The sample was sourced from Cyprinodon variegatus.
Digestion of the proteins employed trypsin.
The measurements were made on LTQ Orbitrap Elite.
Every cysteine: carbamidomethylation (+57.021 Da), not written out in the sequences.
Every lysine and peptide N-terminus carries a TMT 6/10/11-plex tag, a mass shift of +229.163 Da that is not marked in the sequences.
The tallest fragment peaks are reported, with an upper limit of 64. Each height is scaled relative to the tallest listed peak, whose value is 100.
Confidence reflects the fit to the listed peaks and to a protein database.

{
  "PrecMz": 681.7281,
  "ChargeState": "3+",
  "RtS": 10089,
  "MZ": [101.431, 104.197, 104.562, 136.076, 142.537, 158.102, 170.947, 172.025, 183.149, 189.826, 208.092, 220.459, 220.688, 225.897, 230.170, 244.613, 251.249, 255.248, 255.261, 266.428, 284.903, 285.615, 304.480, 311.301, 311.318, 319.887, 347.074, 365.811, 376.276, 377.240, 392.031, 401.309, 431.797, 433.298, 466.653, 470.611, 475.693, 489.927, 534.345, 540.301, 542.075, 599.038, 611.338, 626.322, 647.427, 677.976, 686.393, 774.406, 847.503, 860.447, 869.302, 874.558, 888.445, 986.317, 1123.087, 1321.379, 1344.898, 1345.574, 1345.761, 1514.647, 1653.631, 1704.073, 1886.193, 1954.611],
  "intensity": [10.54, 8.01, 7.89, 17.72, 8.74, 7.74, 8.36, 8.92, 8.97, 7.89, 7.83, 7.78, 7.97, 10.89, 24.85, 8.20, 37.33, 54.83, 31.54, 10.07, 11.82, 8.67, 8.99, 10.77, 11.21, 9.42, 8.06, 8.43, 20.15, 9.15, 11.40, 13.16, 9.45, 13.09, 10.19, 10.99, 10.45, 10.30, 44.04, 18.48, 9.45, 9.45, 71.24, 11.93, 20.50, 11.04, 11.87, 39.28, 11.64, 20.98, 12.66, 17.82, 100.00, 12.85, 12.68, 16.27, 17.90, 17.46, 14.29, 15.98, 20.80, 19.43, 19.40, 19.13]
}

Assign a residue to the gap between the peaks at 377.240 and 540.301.
A difference of 163.061 is observed; it matches tyrosine (Y), residue mass 163.063.

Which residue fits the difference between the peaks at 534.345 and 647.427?
The residue matching the gap of 113.082 is leucine or isoleucine (L/I), residue mass 113.084.

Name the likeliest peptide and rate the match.
1. FYAYNPLAGGLLTGK | almost certain, 99%

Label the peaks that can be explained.
Imm-Y 136.076, tag ion 230.170, y1 376.276, b1 377.240, y2 433.298, y3 534.345, b2 540.301, b3 611.338, y4 647.427, b4 774.406, a5 860.447, y7 874.558, b5 888.445

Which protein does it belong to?
Aldo-keto reductase family 7, member A3 (aflatoxin aldehyde reductase) (A0A3Q2GI98), residues 215 to 229.

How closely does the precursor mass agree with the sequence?
The error is +0.9 ppm, given a calculated m/z of 681.7275.

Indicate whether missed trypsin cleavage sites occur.
No.